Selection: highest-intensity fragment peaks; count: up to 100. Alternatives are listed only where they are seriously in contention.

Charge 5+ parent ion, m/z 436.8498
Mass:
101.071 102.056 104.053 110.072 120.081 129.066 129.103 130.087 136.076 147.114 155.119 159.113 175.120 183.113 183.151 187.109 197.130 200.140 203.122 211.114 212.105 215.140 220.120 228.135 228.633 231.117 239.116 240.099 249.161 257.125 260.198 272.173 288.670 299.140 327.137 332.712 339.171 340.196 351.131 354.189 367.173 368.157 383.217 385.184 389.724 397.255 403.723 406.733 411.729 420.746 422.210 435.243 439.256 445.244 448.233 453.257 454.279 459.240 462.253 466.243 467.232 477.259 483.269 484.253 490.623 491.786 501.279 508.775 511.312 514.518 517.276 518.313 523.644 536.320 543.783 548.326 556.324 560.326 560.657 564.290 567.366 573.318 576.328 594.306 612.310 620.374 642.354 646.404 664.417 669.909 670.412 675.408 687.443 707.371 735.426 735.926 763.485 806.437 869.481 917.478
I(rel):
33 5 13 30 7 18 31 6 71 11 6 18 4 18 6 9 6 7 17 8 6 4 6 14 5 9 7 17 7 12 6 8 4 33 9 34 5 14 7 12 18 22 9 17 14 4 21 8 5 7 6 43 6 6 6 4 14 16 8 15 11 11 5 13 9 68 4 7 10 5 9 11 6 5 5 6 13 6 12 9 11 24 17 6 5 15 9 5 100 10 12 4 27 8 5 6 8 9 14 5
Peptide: QQQVQVMVKGPGHVPLGHLK - confident
Calculated monoisotopic mass: 2179.2048 Da | Share of listed intensity explained: 41% | Bonds covered: 15 of 19 | Stretches of unproven order: G10-H13
Peaks accounted for: y1 147.114, y2 260.198, y3 397.255, y4 454.279, y5 567.366, y6 664.417, y6++ 332.712, y7 763.485, y11++ 556.324, y12++ 620.374, y13++ 669.909, y14++ 735.426, y14+++ 490.623, y15+++ 523.644, b2 257.125, b3 385.184, b4 484.253, b5 612.310, b16+++ 576.328, y1-H2O 129.103, y1-NH3 130.087, b2-H2O 239.116, b2-NH3 240.099, b3-H2O 367.173, b3-NH3 368.157, b4-H2O 466.243, b5-H2O 594.306, a1 101.071, internal GPG 212.105, internal PLGHL 518.313, imm(M) 104.053, imm(H) 110.072, y13++ 13C 670.412, y14++ 13C 735.926

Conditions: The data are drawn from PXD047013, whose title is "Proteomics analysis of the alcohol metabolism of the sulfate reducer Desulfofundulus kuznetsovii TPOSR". Species: Desulfofundulus sp. TPOSR. The sample: strain: TPOSR (DSM 110707); genome: GCF_011393055.1; material: cells; treatment: lactate (20 mM) as electron donor; time: mid-exponential phase. The proteins had been digested by trypsin. The spectra come from Orbitrap Exploris 480, and fragmentation was by HCD.